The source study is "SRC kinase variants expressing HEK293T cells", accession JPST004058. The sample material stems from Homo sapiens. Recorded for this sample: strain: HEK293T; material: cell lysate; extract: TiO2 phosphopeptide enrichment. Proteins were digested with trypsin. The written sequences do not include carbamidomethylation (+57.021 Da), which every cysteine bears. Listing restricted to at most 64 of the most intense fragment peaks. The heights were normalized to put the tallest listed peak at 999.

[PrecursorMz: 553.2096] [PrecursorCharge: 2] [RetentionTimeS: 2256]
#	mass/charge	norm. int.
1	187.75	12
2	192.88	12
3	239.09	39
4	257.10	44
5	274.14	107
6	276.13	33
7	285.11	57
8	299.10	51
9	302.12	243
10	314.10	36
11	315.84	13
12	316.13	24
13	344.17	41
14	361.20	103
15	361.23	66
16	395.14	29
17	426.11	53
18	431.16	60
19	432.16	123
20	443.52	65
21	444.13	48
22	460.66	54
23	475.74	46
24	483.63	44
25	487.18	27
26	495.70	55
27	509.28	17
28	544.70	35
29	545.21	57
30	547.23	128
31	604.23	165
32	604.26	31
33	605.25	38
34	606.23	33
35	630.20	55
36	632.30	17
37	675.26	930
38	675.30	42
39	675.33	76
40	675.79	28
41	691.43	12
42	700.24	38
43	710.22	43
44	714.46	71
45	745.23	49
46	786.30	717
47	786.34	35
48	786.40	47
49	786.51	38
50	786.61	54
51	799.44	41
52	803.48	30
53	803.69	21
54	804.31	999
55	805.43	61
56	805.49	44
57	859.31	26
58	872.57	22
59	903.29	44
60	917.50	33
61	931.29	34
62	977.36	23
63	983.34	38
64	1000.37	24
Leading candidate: DWEAY[Phospho]WR
Confidence in the match: 99%
Mods: phosphorylation on Y5 | Elemental formula: C49H61N12O16P | Theoretical neutral mass: 1104.4066 Da | Bonds covered: 6 of 6 | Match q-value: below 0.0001 | Residues whose order the peaks leave open: none
Peak annotations: 361.20 y2, 604.23 y3, 675.26 y4, 804.31 y5, 495.70 y6++, 302.12 b2, 431.16 b3, 745.23 b5, 931.29 b6, 344.17 y2-NH3, 786.30 y5-H2O, 487.18 y6-NH3++, 544.70 p-NH3++